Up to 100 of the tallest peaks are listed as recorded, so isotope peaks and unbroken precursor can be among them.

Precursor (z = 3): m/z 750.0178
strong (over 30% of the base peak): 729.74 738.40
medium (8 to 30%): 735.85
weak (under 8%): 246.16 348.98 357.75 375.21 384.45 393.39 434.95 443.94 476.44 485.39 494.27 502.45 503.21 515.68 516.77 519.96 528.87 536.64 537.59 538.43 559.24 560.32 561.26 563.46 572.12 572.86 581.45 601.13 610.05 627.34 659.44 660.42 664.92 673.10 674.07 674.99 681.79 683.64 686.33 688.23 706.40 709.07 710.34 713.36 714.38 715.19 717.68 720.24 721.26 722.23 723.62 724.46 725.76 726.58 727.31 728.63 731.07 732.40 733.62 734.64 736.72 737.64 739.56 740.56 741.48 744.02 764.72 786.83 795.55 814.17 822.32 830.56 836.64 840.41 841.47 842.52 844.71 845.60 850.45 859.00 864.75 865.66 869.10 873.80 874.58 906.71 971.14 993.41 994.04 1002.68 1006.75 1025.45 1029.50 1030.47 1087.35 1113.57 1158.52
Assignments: no assignments
Sequence: no peptide assigned

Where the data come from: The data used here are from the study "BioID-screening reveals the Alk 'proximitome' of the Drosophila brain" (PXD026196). organism=Drosophila melanogaster. Streptavidin pull-down of biotinylated proteins from larval brains, on-bead LysC/trypsin digestion, TMTpro labelling, high-pH reversed-phase fractionation; nanoLC C18 on Orbitrap Fusion Lumos, data-dependent SPS-MS3 reporter quantitation. The sample: material: larval brain; extract: streptavidin pull-down of biotinylated proteins. The sample was digested using trypsin. Tandem mass spectra were obtained on Orbitrap Fusion Lumos by means of CID fragmentation. MS2 resolution: low (0.5 m/z tolerance).